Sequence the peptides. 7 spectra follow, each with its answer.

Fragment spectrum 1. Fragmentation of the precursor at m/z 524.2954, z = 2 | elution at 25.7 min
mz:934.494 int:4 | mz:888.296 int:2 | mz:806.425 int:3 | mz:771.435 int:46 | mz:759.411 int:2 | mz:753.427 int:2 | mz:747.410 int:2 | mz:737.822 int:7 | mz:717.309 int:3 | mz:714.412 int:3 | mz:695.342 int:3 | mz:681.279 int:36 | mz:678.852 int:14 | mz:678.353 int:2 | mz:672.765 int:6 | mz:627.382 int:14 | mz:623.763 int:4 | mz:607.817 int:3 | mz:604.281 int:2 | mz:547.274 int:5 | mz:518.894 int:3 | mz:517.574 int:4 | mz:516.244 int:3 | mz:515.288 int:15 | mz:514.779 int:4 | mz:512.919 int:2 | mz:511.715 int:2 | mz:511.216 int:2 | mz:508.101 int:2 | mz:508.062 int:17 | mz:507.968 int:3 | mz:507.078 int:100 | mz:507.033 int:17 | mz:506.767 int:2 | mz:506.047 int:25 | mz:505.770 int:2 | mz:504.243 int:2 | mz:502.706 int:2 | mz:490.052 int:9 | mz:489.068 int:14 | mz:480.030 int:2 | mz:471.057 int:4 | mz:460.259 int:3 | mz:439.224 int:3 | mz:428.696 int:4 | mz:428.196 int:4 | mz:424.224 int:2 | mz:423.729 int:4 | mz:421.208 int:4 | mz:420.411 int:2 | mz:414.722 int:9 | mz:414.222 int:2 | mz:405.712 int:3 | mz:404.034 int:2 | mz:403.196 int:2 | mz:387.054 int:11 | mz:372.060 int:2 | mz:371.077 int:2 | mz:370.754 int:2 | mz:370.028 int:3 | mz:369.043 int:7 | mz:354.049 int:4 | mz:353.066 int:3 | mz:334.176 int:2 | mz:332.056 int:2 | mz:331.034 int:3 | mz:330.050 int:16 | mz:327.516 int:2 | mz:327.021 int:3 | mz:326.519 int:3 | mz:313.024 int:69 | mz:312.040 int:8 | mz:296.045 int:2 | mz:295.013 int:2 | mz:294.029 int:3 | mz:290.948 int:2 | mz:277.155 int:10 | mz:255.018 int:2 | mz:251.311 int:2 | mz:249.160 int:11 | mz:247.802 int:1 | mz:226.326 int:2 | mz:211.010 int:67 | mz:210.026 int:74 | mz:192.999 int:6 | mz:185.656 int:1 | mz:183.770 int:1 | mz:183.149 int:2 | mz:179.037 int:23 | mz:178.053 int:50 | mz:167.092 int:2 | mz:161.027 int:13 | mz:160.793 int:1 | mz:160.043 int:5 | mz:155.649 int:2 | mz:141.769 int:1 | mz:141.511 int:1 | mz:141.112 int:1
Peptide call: IYGSPIIER
Posterior probability: 90%
Formula: C48H78N12O14
Calculated mass: 1046.5760 Da
Measured neutral mass: 1046.576 Da
Matched peaks: 249.16 -> a2 | 277.16 -> b2 | 334.18 -> b3 | 403.20 -> b4-H2O | 421.21 -> b4 | 515.29 -> prec-H2O²⁺ | 627.38 -> y5 | 714.41 -> y6 | 753.43 -> y7-H2O | 771.44 -> y7 | 934.49 -> y8

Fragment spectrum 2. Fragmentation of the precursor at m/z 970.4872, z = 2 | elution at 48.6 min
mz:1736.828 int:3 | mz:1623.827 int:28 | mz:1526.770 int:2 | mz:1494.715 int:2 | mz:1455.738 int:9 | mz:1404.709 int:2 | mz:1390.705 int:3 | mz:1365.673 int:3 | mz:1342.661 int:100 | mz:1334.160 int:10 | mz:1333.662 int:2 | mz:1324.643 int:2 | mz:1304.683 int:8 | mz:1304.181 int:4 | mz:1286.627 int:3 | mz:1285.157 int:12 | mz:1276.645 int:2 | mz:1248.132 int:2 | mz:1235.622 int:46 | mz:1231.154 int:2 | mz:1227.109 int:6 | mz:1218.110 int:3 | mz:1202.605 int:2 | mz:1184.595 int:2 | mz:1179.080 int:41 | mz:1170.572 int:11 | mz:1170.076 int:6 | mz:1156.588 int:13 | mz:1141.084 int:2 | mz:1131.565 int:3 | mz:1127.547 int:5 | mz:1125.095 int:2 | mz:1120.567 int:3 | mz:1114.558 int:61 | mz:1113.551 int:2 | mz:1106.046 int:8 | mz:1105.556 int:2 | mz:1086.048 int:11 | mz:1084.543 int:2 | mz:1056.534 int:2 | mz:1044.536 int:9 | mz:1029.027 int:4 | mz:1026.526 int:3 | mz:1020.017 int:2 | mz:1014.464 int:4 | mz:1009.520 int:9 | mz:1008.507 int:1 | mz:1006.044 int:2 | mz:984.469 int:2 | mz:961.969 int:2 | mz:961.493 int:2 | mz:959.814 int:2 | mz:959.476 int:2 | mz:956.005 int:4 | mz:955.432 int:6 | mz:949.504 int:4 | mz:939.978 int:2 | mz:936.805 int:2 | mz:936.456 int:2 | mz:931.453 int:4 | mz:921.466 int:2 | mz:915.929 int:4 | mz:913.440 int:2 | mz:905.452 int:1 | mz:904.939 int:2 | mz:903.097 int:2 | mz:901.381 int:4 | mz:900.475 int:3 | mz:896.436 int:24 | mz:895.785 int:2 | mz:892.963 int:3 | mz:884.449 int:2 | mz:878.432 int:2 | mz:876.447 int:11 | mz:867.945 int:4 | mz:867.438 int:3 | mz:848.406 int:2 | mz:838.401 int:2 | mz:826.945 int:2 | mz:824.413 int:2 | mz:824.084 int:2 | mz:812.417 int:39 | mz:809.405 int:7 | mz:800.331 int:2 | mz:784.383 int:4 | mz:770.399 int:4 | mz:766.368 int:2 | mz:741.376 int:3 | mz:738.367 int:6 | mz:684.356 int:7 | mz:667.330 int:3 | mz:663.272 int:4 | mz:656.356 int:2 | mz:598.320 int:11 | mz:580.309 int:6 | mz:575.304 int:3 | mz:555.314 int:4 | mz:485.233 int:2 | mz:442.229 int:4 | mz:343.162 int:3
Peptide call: TSQPAIGEFISAYEELGK
Posterior probability: 99%
Formula: C87H134N20O30
Calculated mass: 1938.9575 Da
Source protein: DegV domain-containing protein SAV1425 (SAV1425, P67370)
Organism: Staphylococcus aureus
Measured neutral mass: 1938.960 Da
Matched peaks: 485.23 -> b5 | 575.30 -> y5 | 580.31 -> b6-H2O | 598.32 -> b6 | 738.37 -> y6 | 766.37 -> b8-H2O | 784.38 -> b8 | 809.41 -> y7 | 812.42 -> y15²⁺ | 867.44 -> y16-H2O²⁺ | 867.95 -> y16-H2O²⁺+i | 876.45 -> y16²⁺ | 878.43 -> y8-H2O | 896.44 -> y8 | 913.44 -> b9-H2O | 931.45 -> b9 | 961.97 -> prec-NH3²⁺ | 1009.52 -> y9 | 1026.53 -> b10-H2O | 1044.54 -> b10 | 1113.55 -> b11-H2O | 1131.57 -> b11 | 1156.59 -> y10 | 1184.60 -> b12-H2O | 1202.61 -> b12 | 1324.64 -> y12-H2O | 1342.66 -> y12 | 1365.67 -> b13 | 1455.74 -> y13 | 1494.72 -> b14 | 1526.77 -> y14 | 1623.83 -> y15 | 1736.83 -> b16

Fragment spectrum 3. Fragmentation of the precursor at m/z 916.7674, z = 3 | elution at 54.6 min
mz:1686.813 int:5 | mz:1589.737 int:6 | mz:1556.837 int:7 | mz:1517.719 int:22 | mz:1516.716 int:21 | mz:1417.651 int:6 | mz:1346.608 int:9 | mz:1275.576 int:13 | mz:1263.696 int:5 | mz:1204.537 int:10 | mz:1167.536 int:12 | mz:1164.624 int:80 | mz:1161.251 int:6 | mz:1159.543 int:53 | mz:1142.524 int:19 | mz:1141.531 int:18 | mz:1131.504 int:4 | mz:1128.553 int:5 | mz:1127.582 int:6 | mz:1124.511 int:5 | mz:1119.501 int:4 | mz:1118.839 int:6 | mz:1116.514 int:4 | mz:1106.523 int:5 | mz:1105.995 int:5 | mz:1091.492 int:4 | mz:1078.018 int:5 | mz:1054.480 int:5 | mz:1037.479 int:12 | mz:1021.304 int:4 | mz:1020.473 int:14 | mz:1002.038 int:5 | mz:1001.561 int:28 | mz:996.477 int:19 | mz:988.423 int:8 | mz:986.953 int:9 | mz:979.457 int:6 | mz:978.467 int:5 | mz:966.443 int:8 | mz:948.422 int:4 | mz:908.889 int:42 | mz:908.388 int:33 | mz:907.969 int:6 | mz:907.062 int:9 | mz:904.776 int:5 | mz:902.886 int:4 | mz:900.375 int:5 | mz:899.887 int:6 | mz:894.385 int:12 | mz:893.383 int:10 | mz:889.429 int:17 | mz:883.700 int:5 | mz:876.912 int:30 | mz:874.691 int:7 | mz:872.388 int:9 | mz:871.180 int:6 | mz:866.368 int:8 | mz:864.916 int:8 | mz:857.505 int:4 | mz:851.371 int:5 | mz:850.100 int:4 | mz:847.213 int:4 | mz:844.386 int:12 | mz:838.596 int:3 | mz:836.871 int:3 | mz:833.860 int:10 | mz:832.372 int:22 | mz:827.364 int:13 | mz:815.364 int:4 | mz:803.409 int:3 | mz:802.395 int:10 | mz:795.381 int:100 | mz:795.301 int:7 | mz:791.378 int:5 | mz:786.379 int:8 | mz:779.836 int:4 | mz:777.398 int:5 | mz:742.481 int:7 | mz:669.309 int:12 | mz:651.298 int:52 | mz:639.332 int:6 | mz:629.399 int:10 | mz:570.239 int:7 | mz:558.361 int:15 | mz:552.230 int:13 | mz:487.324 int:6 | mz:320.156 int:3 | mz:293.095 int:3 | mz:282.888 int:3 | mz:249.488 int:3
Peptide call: ALFNASATGYYPPDLFMSYTEVYK
Posterior probability: 90%
Formula: C130H182N26O38S
Calculated mass: 2747.2829 Da
Measured neutral mass: 2747.280 Da
Matched peaks: 639.33 -> y5 | 786.38 -> y13-H2O²⁺ | 795.38 -> y13²⁺ | 802.40 -> y6 | 876.91 -> y14²⁺ | 889.43 -> y7 | 978.47 -> b10-H2O | 979.46 -> b10-NH3 | 986.95 -> y16²⁺ | 996.48 -> b10 | 1020.47 -> y8 | 1037.48 -> y17²⁺ | 1116.51 -> y19²⁺ | 1141.53 -> b11-H2O | 1142.52 -> b11-NH3 | 1159.54 -> b11 | 1167.54 -> y9 | 1589.74 -> y13

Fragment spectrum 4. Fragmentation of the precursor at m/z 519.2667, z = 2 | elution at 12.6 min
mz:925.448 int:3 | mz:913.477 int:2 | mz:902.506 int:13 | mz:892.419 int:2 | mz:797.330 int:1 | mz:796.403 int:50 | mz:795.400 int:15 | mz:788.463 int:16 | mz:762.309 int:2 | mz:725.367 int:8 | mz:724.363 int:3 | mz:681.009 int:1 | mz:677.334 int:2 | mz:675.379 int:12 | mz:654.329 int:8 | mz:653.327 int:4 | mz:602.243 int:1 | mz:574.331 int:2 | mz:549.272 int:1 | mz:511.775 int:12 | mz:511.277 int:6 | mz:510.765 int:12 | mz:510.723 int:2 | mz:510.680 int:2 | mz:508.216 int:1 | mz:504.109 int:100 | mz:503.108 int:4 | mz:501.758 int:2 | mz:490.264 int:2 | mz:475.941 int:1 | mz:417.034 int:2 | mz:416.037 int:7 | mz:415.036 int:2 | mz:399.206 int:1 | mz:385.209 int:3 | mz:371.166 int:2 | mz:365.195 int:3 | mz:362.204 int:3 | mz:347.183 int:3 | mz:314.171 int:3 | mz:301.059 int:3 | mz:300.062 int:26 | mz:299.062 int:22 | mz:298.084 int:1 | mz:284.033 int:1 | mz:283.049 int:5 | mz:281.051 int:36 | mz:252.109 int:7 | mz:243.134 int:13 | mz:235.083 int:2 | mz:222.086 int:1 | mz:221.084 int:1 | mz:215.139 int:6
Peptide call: IEAAYQSQK
Posterior probability: 90%
Formula: C45H72N12O16
Calculated mass: 1036.5189 Da
Source protein: Protein translocase subunit SecA 1 (secA1, Q99VM2)
Organism: Staphylococcus aureus
Measured neutral mass: 1036.519 Da
Matched peaks: 215.14 -> a2 | 243.13 -> b2 | 314.17 -> b3 | 362.20 -> y3 | 385.21 -> b4 | 490.26 -> y4 | 653.33 -> y5 | 724.36 -> y6 | 795.40 -> y7

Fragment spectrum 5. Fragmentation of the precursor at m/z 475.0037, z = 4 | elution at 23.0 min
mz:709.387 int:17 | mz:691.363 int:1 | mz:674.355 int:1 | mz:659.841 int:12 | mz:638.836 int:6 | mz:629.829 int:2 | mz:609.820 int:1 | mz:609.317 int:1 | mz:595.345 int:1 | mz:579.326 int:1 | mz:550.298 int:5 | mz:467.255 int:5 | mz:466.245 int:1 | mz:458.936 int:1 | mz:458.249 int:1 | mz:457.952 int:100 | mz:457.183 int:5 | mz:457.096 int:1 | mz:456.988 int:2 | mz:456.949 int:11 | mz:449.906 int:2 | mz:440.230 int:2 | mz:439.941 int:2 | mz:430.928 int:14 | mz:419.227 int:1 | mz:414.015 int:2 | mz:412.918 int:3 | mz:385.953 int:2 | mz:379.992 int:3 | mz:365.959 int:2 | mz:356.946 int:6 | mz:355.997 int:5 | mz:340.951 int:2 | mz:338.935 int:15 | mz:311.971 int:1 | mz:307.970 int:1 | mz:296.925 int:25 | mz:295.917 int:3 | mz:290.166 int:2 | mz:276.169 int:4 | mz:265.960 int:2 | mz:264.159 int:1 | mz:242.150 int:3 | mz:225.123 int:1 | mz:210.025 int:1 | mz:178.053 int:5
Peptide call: GAHTIVTDRPDLAQQFK
Posterior probability: 90%
Formula: C83H133N25O26
Calculated mass: 1895.9854 Da
Measured neutral mass: 1895.986 Da
Matched peaks: 276.17 -> y2-H2O | 290.17 -> b6²⁺ | 440.23 -> y11³⁺ | 449.91 -> b13³⁺ | 550.30 -> y4 | 579.33 -> b6 | 609.32 -> y10²⁺ | 609.82 -> y10²⁺+i | 629.83 -> b12-H2O²⁺ | 638.84 -> b12²⁺ | 659.84 -> y11²⁺ | 674.36 -> b13²⁺

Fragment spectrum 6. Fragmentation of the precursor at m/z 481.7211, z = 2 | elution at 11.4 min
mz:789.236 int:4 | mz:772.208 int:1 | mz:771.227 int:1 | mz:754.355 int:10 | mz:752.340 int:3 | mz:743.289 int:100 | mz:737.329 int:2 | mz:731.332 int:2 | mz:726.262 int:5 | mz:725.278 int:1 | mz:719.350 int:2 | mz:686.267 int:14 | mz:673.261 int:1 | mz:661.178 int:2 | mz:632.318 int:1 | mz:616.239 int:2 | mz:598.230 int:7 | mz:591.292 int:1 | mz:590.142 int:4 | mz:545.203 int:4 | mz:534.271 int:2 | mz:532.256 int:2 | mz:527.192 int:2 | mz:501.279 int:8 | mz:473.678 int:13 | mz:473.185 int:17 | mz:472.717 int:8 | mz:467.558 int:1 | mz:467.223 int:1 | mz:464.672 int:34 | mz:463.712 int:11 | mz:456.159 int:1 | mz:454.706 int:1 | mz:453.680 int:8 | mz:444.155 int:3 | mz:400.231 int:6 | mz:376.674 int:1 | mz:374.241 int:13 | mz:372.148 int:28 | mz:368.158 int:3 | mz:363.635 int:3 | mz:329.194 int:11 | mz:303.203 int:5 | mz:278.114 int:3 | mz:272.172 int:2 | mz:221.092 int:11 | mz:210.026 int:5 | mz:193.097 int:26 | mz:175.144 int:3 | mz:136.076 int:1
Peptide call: ENSMTAGPR
Posterior probability: 90%
Formula: C37H63N13O15S
Calculated mass: 961.4287 Da
Measured neutral mass: 961.428 Da
Matched peaks: 272.17 -> y2 | 329.19 -> y3 | 400.23 -> y4 | 444.16 -> b4-H2O | 472.72 -> prec-H2O²⁺ | 501.28 -> y5 | 545.20 -> b5-H2O | 616.24 -> b6-H2O | 632.32 -> y6 | 673.26 -> b7-H2O | 719.35 -> y7

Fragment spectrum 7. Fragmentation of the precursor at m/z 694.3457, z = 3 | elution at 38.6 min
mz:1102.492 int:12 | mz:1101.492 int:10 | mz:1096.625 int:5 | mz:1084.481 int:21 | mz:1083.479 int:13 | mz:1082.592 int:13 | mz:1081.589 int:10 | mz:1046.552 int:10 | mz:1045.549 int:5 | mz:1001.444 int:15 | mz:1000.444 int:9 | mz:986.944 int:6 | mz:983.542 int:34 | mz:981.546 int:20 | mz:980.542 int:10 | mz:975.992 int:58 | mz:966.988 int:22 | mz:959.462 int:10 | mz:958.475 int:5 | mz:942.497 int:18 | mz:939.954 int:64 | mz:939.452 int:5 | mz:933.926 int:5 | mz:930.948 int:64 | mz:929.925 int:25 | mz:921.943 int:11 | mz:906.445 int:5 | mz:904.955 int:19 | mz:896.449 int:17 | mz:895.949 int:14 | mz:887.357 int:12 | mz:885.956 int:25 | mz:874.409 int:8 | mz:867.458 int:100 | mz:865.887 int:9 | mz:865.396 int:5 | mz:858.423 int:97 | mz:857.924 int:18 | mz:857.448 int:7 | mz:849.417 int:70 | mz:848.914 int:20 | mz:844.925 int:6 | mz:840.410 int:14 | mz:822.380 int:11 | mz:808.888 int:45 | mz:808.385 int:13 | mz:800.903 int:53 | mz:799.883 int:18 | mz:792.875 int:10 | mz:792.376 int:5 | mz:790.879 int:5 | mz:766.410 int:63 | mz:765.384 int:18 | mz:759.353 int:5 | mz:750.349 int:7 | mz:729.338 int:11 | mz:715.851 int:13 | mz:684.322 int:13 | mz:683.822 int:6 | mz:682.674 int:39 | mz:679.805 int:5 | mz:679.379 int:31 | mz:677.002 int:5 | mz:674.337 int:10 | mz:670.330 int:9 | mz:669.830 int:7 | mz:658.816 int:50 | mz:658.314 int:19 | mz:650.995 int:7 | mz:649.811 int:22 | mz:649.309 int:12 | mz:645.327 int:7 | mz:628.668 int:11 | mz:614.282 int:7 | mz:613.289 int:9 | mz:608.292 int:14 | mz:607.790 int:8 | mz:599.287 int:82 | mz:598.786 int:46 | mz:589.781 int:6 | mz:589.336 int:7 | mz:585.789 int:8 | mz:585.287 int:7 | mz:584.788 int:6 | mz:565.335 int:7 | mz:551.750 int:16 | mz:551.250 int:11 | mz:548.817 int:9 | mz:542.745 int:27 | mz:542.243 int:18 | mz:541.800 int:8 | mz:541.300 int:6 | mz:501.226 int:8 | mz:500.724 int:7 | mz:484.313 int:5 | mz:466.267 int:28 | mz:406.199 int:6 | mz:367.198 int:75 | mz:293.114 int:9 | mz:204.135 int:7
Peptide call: DSEHTMSVLTITSNVVYGK
Posterior probability: 99%
Formula: C89H145N23O32S
Calculated mass: 2080.0147 Da
Source protein: Formate acetyltransferase (pflB, Q99WZ7)
Organism: Staphylococcus aureus
Measured neutral mass: 2080.015 Da
Matched peaks: 204.14 -> y2 | 367.20 -> y3 | 466.27 -> y4 | 500.72 -> b9²⁺ | 501.23 -> b9²⁺+i | 541.30 -> y10²⁺ | 542.24 -> b10-H2O²⁺ | 551.25 -> b10²⁺ | 565.34 -> y5 | 598.79 -> b11-H2O²⁺ | 607.79 -> b11²⁺ | 649.31 -> b12-H2O²⁺ | 658.31 -> b12²⁺ | 679.38 -> y6 | 766.41 -> y7 | 808.39 -> b15²⁺ | 848.91 -> b16-H2O²⁺ | 857.92 -> b16²⁺ | 867.46 -> y8 | 887.36 -> b8 | 939.45 -> b17²⁺ | 980.54 -> y9 | 1000.44 -> b9 | 1081.59 -> y10 | 1082.59 -> y10+i | 1083.48 -> b10-H2O | 1101.49 -> b10 | 1102.49 -> b10+i

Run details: The sample analysed here came from Staphylococcus aureus. Activity-based protein profiling was used to find active retaining glycosidases in methicillin-resistant Staphylococcus aureus as possible drug targets. Live USA300 JE2 cells were labelled with a cocktail of three biotinylated glycosidase probes or with DMSO vehicle, in three biological replicates, and the probe-bound proteins were enriched on streptavidin and identified by LC-MS/MS. Candidate enzymes were then tested by CRISPRi silencing for growth, biofilm formation and virulence. The protein sample was treated with trypsin for digestion. Instrument: LTQ Orbitrap; fragmentation: CID.